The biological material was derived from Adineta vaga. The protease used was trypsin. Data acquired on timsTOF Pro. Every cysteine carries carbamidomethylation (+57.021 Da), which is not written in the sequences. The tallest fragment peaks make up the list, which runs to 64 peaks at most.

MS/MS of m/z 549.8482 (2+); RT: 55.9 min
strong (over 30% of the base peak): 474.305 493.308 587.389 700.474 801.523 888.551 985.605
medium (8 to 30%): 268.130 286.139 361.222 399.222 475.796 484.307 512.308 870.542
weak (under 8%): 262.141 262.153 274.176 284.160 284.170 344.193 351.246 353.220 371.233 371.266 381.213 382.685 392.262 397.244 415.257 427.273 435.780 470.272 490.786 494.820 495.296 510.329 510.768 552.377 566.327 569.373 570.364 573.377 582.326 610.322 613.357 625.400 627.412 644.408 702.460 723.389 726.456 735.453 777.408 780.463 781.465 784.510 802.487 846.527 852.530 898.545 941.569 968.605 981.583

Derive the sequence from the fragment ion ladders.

In neutral form, the 2+ precursor at m/z 549.8482 has a mass of 1097.682 Da.

Starting from water plus a proton (19.018), the y series reads from the C-terminus:
y2 262.153: +243.135 = possibly D + K, or R + S
y3 361.222: +99.069 = V
y4 474.305: +113.083 = L/I
y5 587.389: +113.084 = L/I
y6 700.474: +113.085 = L/I
y7 801.523: +101.049 = T
y8 888.551: +87.028 = S
y9 985.605: +97.054 = P
Mass difference, last y ion to MH+: 113.08 = L/I

b ions read from the N-terminal end; the starting point is a proton (1.007):
b ion 399.222: +398.215 = residues not identified by this step
b ion 512.308: +113.086 = L/I
b ion 625.400: +113.092 = L/I

Combined: LPSTLLLV(243.135 Da). These steps give only the mass of each gap. Leu and Ile weigh the same, so both are written L.

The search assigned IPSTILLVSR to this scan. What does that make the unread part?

The gap of 243.135 is SR, calculated 243.133.
Its calculated mass is 1097.681 Da, and the precursor gives 1097.682.

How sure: very strong
Peak labels: 262.153 y2, 268.130 int. PST-H2O, 286.139 int. PST, 344.193 y3-NH3, 361.222 y3, 381.213 b4-H2O, 392.262 y7-H2O^2, 399.222 b4, 415.257 int. STIL, 435.780 y8-H2O^2, 474.305 y4, 484.307 y9-H2O^2, 493.308 y9^2, 512.308 b5, 569.373 y5-H2O, 570.364 y5-NH3, 587.389 y5, 625.400 b6, 700.474 y6, 801.523 y7, 870.542 y8-H2O, 888.551 y8, 985.605 y9